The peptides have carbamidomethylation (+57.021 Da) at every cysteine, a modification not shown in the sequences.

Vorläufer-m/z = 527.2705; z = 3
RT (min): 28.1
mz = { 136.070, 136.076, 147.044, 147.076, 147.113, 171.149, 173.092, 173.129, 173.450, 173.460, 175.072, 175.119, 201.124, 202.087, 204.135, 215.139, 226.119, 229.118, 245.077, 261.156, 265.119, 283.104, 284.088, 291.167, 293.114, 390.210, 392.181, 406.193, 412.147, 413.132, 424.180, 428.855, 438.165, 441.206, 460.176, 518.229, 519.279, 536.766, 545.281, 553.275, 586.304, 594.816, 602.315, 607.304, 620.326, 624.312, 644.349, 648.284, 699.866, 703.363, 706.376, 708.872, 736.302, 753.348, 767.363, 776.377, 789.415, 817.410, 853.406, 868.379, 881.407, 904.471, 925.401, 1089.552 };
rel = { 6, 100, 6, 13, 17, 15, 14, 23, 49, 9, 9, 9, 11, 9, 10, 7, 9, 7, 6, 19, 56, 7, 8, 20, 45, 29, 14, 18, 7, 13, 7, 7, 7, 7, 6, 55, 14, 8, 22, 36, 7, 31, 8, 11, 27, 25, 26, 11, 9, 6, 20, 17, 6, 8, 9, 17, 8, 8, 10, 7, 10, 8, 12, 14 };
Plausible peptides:
1) YEVVGQKKEEENK, probability 0.99
Theoretical neutral mass: 1578.7890 Da
Mass error: +0.5 ppm
Explained intensity: 42%
Bond coverage: 9 of 12
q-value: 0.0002
Source protein: DNA polymerase III subunit gamma/tau (dnaX, D5RCU7)
Protein's organism: Fusobacterium nucleatum
Observed mass: 1578.790 Da
Stretches of unproven order: G5-Q6
Fragment matches: {"147.113": "y1", "261.156": "y2", "648.284": "y5", "776.377": "y6", "904.471": "y7", "1089.552": "y9", "545.281": "y9^2", "594.816": "y10^2", "644.349": "y11^2", "708.872": "y12^2", "293.114": "b2", "392.181": "b3", "536.766": "y9-NH3^2", "586.304": "y10-NH3^2", "699.866": "y12-H2O^2", "265.119": "a2", "201.124": "int(EV-CO)", "229.118": "int(EV)", "136.076": "imm Y"}
Looks chimeric with: SSNM[Oxidation]TLDSGK/2 at m/z 528.24, with b2 175.072, y2 204.135, y3 291.167, y4 406.193, y5 519.279, y6 620.326, y7 767.363, y8 881.407

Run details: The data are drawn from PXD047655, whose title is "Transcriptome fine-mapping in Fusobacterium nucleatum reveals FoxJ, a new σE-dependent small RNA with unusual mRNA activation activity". The analysed material came from Fusobacterium nucleatum subsp. nucleatum ATCC 23726. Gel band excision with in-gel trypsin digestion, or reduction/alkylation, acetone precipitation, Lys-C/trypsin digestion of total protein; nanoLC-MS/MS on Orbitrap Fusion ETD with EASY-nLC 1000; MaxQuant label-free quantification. The peptides come from proteins digested with trypsin. Data were collected with HCD fragmentation on Orbitrap Fusion.